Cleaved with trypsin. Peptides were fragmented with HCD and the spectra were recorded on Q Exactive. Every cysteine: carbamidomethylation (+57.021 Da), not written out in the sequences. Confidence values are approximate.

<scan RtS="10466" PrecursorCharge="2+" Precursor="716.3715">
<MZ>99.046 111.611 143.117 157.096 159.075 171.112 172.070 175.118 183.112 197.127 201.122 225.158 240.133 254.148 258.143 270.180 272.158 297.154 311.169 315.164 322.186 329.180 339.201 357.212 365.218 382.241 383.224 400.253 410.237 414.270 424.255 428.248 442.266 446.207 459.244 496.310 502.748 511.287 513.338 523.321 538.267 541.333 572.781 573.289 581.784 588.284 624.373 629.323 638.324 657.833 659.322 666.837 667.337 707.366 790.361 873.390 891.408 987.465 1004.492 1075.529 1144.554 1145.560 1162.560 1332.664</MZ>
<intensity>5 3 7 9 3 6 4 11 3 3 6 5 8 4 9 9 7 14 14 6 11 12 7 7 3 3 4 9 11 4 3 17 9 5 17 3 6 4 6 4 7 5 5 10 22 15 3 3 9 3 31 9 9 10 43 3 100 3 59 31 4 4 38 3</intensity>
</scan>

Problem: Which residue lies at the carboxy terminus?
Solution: It is arginine (R).

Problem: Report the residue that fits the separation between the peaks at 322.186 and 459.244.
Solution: Gap 137.058: histidine (H), residue mass 137.059.

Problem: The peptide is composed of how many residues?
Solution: The peptide has 13 residues.

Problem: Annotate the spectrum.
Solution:
  175.12 y1 +R
  322.19 y2 +F
  459.24 y3 +H
  588.28 y4 +E
  659.32 y5 +A
  790.36 y6 +M
  891.41 y7 +T
  446.21 y7++
  1004.49 y8 +L
  502.75 y8++
  1075.53 y9 +A
  538.27 y9++
  1162.56 y10 +S
  581.78 y10++
  638.32 y11++ +L
  1332.66 y12 +G
  666.84 y12++
  157.10 b2 +VG
  270.18 b3 +L
  357.21 b4 +S
  428.25 b5 +A
  541.33 b6 +L
  873.39 y7-H2O
  987.47 y8-NH3
  1144.55 y10-H2O
  572.78 y10-H2O++
  657.83 y12-H2O++
  339.20 b4-H2O
  410.24 b5-H2O
  523.32 b6-H2O
  624.37 b7-H2O
  400.25 a5
  513.34 a6
  707.37 precursor-H2O++
  143.12 int. GL-CO
  159.08 int. SA
  171.11 int. GL
  183.11 int. LS-H2O
  201.12 int. LS
  240.13 int. GLS-H2O
  254.15 int. LSA-H2O
  258.14 int. GLS
  272.16 int. LSA
  329.18 int. GLSA
  667.34 y12++ M+1
  1145.56 y10-H2O M+1

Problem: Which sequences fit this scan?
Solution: VGLSALTMAEHFR (confident, 99%)

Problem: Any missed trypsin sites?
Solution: The peptide contains none.

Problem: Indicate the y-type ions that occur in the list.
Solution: y1, y2, y3, y4, y5, y6, y7, y8, y9, y10, y11 and y12.

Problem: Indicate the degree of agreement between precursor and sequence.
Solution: From the calculated m/z, 716.3743, an error of -3.9 ppm follows.